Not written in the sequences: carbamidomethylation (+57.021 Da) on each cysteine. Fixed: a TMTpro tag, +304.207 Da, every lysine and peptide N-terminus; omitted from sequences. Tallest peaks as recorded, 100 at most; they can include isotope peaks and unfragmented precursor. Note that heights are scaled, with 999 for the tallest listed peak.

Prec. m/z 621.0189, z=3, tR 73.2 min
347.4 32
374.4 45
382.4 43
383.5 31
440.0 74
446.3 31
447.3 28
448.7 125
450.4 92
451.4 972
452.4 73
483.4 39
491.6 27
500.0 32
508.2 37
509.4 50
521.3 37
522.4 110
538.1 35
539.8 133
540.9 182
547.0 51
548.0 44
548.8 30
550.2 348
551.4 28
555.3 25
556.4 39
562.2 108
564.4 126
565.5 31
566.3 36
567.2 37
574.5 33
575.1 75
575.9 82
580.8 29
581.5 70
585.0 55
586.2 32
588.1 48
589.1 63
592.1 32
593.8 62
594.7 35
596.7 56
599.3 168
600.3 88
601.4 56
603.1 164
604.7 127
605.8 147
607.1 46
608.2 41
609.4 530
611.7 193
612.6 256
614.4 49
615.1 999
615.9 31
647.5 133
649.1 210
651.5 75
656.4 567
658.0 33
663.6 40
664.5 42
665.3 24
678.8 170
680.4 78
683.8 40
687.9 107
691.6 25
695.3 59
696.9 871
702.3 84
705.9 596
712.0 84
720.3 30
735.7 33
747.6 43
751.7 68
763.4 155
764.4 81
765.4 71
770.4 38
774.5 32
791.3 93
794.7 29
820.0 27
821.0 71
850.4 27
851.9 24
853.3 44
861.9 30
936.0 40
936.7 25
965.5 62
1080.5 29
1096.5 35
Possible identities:
#1 VM[Oxidation]LVN[Deamidated]SMNTVK - 98%
Share of listed intensity explained: 45%
Cleavages seen: 6 of 10
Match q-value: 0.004
Protein match: Vinculin (VCL, P18206)
Position in protein: 189-199
Neutral mass: 1860.035 Da
Residues whose order the peaks leave open: V1-L3, N5-S6, T9-V10
Marked peaks:
448.7 y_5 2+
451.4 y_1
452.4 y_1 isotope
539.8 b_7-H2O 2+
540.9 y_7-H2O 2+
550.2 y_2 or y_7 2+
599.3 y_8 2+
605.8 b_8 2+
615.1 precursor-H2O 3+
651.5 y_3
664.5 b_3
696.9 b_10-H2O 2+
705.9 b_10 2+
763.4 b_4
764.4 b_4 isotope
1096.5 b_7

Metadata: Sample from Homo sapiens. Urea lysis, reduction/alkylation, LysC/trypsin digestion, TMTpro 16-plex labelling, high-pH RP fractionation (24 proteome fractions; Fe-NTA then TiO2 phosphoenrichment), nanoLC C18 120 min on Orbitrap Fusion Lumos, SPS-MS3 for proteome, HCD MS2 for phosphoproteome. Sample conditions: material: cultured cells; health: pancreatic ductal adenocarcinoma (KRAS mutant); extract: total peptides (global proteome); multiplexed conditions: SCH772984 1 uM vs vehicle (DMSO), 1 h and 24 h; fraction: 16. Peptides were generated by digestion with trypsin. Precursors were fragmented using CID; instrument: Orbitrap Fusion Lumos. Expect fragment mass errors of up to 0.5 m/z.